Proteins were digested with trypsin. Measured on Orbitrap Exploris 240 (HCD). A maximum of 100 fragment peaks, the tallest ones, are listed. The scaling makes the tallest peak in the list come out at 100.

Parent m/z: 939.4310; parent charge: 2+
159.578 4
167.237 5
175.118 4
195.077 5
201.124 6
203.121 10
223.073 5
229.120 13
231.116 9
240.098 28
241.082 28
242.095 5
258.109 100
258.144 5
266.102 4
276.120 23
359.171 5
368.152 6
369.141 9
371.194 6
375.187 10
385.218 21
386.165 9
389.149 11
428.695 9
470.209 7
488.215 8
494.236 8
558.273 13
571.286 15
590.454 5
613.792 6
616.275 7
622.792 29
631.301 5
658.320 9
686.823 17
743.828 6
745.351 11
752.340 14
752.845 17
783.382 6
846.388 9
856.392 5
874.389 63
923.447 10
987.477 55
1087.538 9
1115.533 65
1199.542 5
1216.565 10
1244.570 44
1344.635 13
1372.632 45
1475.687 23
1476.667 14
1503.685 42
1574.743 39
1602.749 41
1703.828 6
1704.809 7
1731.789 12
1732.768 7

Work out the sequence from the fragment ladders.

Precursor at m/z 939.4310 and 2+, hence neutral mass 1876.847 Da.

b ladder (N-terminus first), start = proton (1.007):
b? 385.218: +384.211 = a gap, left open
b? 571.286: +186.068 = a gap that fits W, or A + D, or E + G (order open)
b? 658.320: +87.034 = S
b? 745.351: +87.031 = S
b? 874.389: +129.038 = E
b? 987.477: +113.088 = L/I
b? 1115.533: +128.056 = Q
b? 1244.570: +129.037 = E
b? 1372.632: +128.062 = Q
b? 1503.685: +131.053 = M
b? 1602.749: +99.064 = V
b? 1731.789: +129.040 = E
End of the b ladder to MH+ - H2O: 128.06 = Q

So far the sequence reads [gap 384.211][gap 186.068]SSELQEQMVEQ, with masses in place of the unread parts. Mass does not tell L from I, so L stands for either.

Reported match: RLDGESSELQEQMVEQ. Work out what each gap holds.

RLD weighs 384.212, for the gap of 384.211.
GE weighs 186.064, for the gap of 186.068.
Total: 1876.847 Da calculated, 1876.847 Da from the precursor.

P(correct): 0.99
Interpreted peaks:
* 258.109 = y2-H2O
* 1115.533 = b10
* 874.389 = b8
* 987.477 = b9
* 1372.632 = b12
* 1244.570 = b11
* 1503.685 = b13
* 1602.749 = b14
* 1574.743 = a14
* 622.792 = b11^2+
* 1475.687 = a13
* 276.120 = y2
* 385.218 = b3
* 752.845 = b13^2+ isotope
* 686.823 = b12^2+
* 571.286 = b5
* 752.340 = b13^2+
* 229.120 = int(LD)
* 558.273 = b10^2+
* 1344.635 = a12
* 1731.789 = b15
* 745.351 = b7
* 389.149 = int(EQM)
* 203.121 = int(MV-CO)
* 375.187 = y3
* 386.165 = int(QEQ)
* 658.320 = b6
* 1087.538 = a10
* 231.116 = int(MV)
* 428.695 = b8-H2O^2+
* 488.215 = y4-H2O
* 494.236 = b9^2+
* 616.275 = y5-H2O
* 201.124 = int(LD-CO)
* 743.828 = b13-NH3^2+
* 613.792 = b11-H2O^2+
* 371.194 = int(ELQ)
* 856.392 = b8-H2O